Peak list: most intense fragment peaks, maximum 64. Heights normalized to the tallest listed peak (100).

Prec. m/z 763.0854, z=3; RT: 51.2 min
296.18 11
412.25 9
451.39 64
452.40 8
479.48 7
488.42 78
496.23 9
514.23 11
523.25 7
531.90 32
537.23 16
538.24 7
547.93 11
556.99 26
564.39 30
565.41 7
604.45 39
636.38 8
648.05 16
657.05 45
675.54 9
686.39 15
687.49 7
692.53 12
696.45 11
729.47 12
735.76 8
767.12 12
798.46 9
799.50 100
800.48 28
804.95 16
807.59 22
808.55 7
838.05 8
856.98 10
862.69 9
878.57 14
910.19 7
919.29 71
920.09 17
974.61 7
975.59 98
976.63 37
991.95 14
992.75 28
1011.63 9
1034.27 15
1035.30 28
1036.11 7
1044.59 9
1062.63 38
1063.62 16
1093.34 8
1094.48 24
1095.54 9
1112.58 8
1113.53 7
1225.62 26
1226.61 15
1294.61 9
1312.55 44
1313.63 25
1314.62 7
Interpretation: (itraq8)-AM(ox)YLPDTLSPADQLK(itraq8)
Certainty: 99%
Calculated monoisotopic mass: 2286.2391 Da
Share of listed intensity explained: 76%
Backbone bonds with an ion: 12 of 14
Interpreted peaks: 799.50 is b4, 975.59 is y6, 488.42 is y6++, 919.29 is b14++, 451.39 is y1, 657.05 is b9++, 1312.55 is b9, 604.45 is b8-H2O++, 1062.63 is y7, 976.63 is y6 isotope, 531.90 is y7++, 564.39 is y2, 800.48 is b4 isotope, 1225.62 is b8, 556.99 is b7++, 1313.63 is b9 isotope, 807.59 is y4, 648.05 is b9-H2O++, 1063.62 is y7 isotope, 686.39 is b3, 1226.61 is b8 isotope, 878.57 is y5, 692.53 is y3, 547.93 is b7-H2O++, 696.45 is y10++ or b10-H2O++, 675.54 is y3-NH3, 1011.63 is b6, 798.46 is b12++, 862.69 is b13++, 1044.59 is y7-H2O, 1112.58 is b7, 452.40 is y1 isotope, 565.41 is y2 isotope, 808.55 is y4 isotope, 910.19 is b14-H2O++, 1113.53 is b7 isotope, 523.25 is b2

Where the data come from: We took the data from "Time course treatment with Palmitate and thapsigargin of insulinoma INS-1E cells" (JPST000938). The sample is from Rattus rattus. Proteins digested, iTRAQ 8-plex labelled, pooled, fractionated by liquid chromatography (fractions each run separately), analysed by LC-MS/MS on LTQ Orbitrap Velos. Experimental condition: material: INS-1E insulinoma cells; strain: INS-1E. Digestion protease: trypsin. Spectra were recorded on LTQ Orbitrap Velos using CID fragmentation. Low-resolution MS/MS; allow 0.5 m/z on fragment masses.